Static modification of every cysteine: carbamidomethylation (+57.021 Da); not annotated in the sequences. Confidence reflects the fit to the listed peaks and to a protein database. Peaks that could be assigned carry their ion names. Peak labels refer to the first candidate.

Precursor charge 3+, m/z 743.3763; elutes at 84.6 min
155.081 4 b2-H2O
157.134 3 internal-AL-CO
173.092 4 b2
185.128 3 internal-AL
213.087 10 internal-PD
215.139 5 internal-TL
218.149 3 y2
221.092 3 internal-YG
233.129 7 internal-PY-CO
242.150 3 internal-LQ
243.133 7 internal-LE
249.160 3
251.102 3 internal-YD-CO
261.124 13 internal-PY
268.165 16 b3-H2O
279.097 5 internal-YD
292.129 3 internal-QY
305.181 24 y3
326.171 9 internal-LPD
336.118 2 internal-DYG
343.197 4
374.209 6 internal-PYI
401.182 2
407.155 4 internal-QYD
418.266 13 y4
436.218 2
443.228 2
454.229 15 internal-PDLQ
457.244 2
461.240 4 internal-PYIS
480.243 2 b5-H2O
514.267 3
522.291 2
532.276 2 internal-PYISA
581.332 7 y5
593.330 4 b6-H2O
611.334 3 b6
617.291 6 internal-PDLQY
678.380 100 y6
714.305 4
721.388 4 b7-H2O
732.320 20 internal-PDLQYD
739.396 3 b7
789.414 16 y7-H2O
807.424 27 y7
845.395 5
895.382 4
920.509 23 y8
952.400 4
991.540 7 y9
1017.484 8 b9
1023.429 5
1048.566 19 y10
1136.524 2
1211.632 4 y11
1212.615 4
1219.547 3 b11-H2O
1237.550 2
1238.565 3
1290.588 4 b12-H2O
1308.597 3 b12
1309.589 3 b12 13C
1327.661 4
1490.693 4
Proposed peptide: ATLPDLQYDYGALEPYISAK 0.99
Modifications: none
Monoisotopic mass: 2227.1049 Da
Precursor error: +1.0 ppm
Matched intensity: 88%
Backbone bonds with an ion: 13 of 19
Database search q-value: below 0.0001
Taxon: Sordaria macrospora
Measured neutral mass: 2227.107 Da

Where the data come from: The biological source of the sample is Sordaria macrospora. Recorded for this sample: strain: R19027 (wild type); genotype: wild type; genome: PRJNA391581; material: mycelium; time: 7 days; medium: BMM liquid medium; method: trypsin digestion, pH 8. Protein cleavage by trypsin.